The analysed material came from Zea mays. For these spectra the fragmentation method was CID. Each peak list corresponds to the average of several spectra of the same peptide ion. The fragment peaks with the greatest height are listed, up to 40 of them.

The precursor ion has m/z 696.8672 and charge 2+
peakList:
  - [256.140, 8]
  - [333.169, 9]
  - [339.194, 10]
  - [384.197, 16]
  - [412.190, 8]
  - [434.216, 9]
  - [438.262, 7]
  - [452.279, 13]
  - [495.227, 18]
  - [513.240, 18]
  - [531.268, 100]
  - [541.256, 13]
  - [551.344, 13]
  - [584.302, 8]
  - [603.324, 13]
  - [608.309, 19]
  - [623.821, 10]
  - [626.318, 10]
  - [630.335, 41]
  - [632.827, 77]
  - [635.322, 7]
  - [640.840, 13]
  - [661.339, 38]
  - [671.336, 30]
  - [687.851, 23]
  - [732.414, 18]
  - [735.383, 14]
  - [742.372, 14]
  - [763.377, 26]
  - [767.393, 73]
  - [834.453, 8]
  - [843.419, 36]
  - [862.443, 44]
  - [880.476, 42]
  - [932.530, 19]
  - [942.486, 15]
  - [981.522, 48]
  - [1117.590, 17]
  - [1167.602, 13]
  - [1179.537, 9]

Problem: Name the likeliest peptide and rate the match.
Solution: AGPWTIHVPTGEK - very strong, 99%

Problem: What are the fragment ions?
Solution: y3 333.169, y4 434.216, y5 531.268, y6 630.335, y7 767.393, y7 2+ 384.197, y8 880.476, y9 981.522, y10 1167.602, y10 2+ 584.302, y11 2+ 632.827, y12 2+ 661.339, b4 412.190, b5 513.240, b6 626.318, b7 763.377, b8 862.443, b5-H2O 495.227, b6-H2O 608.309, a7 735.383, a8 834.453, p-H2O 2+ 687.851, int(PWTIH) 635.322

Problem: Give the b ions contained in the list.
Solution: b4, b5, b6, b7 and b8.

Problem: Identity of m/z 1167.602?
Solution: That peak, m/z 1167.602, is y10: the last 10 residues (WTIHVPTGEK), charge 1+.

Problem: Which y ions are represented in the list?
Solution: y3, y4, y5, y6, y7, y8, y9, y10, y11 and y12.